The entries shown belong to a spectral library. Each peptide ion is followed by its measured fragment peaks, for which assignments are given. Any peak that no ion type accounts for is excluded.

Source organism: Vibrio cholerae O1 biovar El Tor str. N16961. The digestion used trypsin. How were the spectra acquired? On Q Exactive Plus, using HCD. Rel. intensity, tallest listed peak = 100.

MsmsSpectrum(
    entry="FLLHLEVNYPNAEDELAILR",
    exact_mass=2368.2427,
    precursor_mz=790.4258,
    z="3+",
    peaks=[
    (102.055, 4, "imm(E)"),
    (110.071, 5, "imm(H)"),
    (120.080, 25, "imm(F)"),
    (136.075, 100, "imm(Y)"),
    (175.118, 9, "y1"),
    (186.086, 11, "NA internal"),
    (212.101, 25, "PN internal"),
    (283.138, 15, "PNA internal"),
    (288.201, 10, "y2"),
    (375.165, 4, "NYP internal"),
    (401.285, 10, "y3"),
    (412.181, 5, "PNAE internal"),
    (472.319, 19, "y4"),
    (483.307, 4, "a4"),
    (511.298, 5, "b4"),
    (527.204, 3, "PNAED internal"),
    (585.403, 13, "y5"),
    (596.388, 6, "a5"),
    (620.826, 12, "y11 2+"),
    (624.385, 4, "b5"),
    (714.450, 20, "y6"),
    (753.419, 16, "b6"),
    (829.471, 47, "y7"),
    (852.492, 19, "b7"),
    (940.510, 4, "y8-H2O"),
    (958.518, 31, "y8"),
    (966.537, 49, "b8"),
    (1029.554, 34, "y9"),
    (1126.561, 5, "y10-NH3"),
    (1129.601, 34, "b9"),
    (1143.588, 19, "y10"),
    (1223.615, 11, "y11-NH3"),
    (1240.648, 39, "y11")
]
)
Reliability: 99%

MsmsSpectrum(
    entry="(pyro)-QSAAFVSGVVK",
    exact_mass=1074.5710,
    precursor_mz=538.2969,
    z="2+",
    peaks=[
    (101.071, 37, "imm(Q)"),
    (120.081, 85, "imm(F)"),
    (129.102, 19, "y1-H2O"),
    (147.113, 22, "y1"),
    (169.097, 5, "VS-H2O internal"),
    (187.109, 5, "VS internal"),
    (191.119, 6, "AF-CO internal"),
    (219.113, 6, "AF internal"),
    (226.118, 19, "VSG-H2O internal"),
    (242.114, 5, "a3"),
    (244.129, 19, "VSG internal"),
    (246.181, 32, "y2"),
    (252.098, 7, "b3-H2O"),
    (270.108, 43, "b3"),
    (313.149, 33, "a4"),
    (341.145, 74, "b4"),
    (343.197, 7, "VSGV internal"),
    (402.271, 16, "y4"),
    (488.215, 21, "b5"),
    (489.303, 68, "y5"),
    (588.371, 100, "y6"),
    (735.439, 70, "y7")
]
)
Reliability: 90%

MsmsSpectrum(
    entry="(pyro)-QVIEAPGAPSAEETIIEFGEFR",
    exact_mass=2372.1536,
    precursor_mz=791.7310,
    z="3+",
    peaks=[
    (102.055, 11, "imm(E)"),
    (120.080, 15, "imm(F)"),
    (155.081, 16, "PG internal"),
    (175.118, 10, "y1"),
    (185.091, 5, "PS internal"),
    (201.086, 7, "EA internal"),
    (215.138, 7, "TI internal"),
    (226.117, 27, "y3 2+"),
    (243.133, 73, "IE internal"),
    (256.128, 5, "APS internal"),
    (296.195, 26, "a3"),
    (297.153, 6, "APGA internal"),
    (314.169, 29, "IEA internal"),
    (322.186, 24, "y2"),
    (324.190, 81, "b3"),
    (385.170, 15, "PSAE internal"),
    (410.203, 5, "PGAPS internal"),
    (425.237, 10, "a4"),
    (451.228, 8, "y3"),
    (453.232, 78, "b4"),
    (481.241, 8, "PGAPSA internal"),
    (508.250, 34, "y4"),
    (514.210, 13, "PSAEE internal"),
    (524.270, 24, "b5"),
    (615.259, 7, "PSAEET internal"),
    (655.316, 55, "y5"),
    (784.359, 70, "y6"),
    (803.885, 4, "y14-H2O 2+"),
    (812.893, 13, "y14 2+"),
    (897.441, 100, "y7"),
    (916.440, 4, "b10-NH3"),
    (925.448, 29, "y17 2+"),
    (1010.524, 24, "y8"),
    (1111.575, 26, "y9"),
    (1240.614, 19, "y10"),
    (1369.654, 13, "y11"),
    (1440.697, 10, "y12"),
    (1527.717, 7, "y13"),
    (1624.781, 16, "y14")
]
)
Reliability: 90%